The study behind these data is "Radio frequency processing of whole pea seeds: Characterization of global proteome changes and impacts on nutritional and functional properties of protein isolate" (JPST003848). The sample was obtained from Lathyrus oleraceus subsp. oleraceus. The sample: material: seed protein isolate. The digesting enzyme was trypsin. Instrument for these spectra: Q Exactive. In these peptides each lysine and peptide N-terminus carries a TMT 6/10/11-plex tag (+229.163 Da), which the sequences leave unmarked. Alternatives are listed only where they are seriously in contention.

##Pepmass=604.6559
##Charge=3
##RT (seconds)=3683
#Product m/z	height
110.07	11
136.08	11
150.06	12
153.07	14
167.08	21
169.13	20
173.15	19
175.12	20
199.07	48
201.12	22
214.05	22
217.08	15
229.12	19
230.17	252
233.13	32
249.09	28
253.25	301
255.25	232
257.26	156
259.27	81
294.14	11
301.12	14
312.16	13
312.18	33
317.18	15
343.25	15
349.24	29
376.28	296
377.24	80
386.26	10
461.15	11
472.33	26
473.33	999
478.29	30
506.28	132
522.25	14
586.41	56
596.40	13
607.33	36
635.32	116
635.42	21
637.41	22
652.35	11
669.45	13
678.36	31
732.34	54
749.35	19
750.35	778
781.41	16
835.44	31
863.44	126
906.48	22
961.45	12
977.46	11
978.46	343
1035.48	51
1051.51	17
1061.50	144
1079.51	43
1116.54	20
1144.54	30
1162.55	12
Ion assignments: 199.07 DT-H2O internal, 201.12 DL-CO internal, 217.08 DT internal, 229.12 DL internal, 230.17 cleaved tag, 249.09 TM[+15.9949] internal, 349.24 a1+, 376.28 y1+, 377.24 b1+, 473.33 y2+, 478.29 a2+, 506.28 b2+, 586.41 y3+, 607.33 a3+, 635.32 b3+, 669.45 y4-CH4SO+, 732.34 b4-H2O+, 750.35 b4+, 835.44 a5+, 863.44 b5+, 906.48 precursor++, 978.46 b6+, 1051.51 a7+, 1061.50 b7-H2O+, 1079.51 b7+, 1162.55 b8-CH4SO+
Best candidate: FEEDLDTM[+15.9949]LPK - 0.99
PTMs: oxidation on M8 | Elemental formula: C75[13C]8H132N14[15N]2O26S | Intensity explained: 73% | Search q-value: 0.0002 | Precursor neutral mass: 1810.946 Da | Residues the ladder does not order: none